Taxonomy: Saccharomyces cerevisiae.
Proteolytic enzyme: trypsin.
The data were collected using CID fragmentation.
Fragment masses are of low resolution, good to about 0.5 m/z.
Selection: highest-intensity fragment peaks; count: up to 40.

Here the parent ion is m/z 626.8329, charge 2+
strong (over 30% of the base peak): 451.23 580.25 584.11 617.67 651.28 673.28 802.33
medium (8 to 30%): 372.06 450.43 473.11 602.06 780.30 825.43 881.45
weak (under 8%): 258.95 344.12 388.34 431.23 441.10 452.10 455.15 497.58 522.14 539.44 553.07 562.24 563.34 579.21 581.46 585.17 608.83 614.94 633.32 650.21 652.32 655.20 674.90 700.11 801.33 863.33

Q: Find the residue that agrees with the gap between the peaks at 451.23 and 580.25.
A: Spacing 129.02 -> glutamate (E), residue mass 129.04.

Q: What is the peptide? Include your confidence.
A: (+42.01)-SELTEAEK(+304.21) (almost certain)

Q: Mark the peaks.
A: 451.23 y1; 802.33 b7; 673.28 b6; 580.25 y2; 651.28 y3; 584.11 b5-H2O; 617.67 parent-H2O++; 602.06 b5; 473.11 b4; 780.30 y4; 881.45 y5; 372.06 b3; 455.15 b4-H2O; 452.10 y1 13C; 652.32 y3 13C; 633.32 y3-H2O; 441.10 y5++; 655.20 b6-H2O; 863.33 y5-H2O; 344.12 a3; 258.95 b2

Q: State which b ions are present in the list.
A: b2, b3, b4, b5, b6 and b7.